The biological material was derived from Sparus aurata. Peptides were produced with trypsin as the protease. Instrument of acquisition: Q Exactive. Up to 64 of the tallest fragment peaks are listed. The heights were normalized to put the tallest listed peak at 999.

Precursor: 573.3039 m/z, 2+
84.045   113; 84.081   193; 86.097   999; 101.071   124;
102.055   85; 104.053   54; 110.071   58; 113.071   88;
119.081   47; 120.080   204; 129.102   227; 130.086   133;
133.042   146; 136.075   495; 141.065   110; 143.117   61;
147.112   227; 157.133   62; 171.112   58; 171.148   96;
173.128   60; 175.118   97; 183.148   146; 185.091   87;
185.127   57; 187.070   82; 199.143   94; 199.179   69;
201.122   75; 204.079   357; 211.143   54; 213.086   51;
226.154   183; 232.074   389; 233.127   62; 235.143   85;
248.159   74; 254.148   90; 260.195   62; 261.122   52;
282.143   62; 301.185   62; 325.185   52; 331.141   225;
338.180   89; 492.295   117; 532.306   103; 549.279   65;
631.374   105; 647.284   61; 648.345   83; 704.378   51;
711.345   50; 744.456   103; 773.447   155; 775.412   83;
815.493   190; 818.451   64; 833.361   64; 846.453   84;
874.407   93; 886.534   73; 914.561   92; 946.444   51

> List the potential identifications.
EGIAADELSLK
Estimated confidence: 0.99

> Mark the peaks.
147.112 is y1; 260.195 is y2; 704.378 is y6; 775.412 is y7; 846.453 is y8; 187.070 is b2; 129.102 is y1-H2O; 130.086 is y1-NH3; 282.143 is b3-H2O; 102.055 is a1; 84.045 is imm. E-H2O; 84.081 is imm. K-NH3; 86.097 is imm. L/I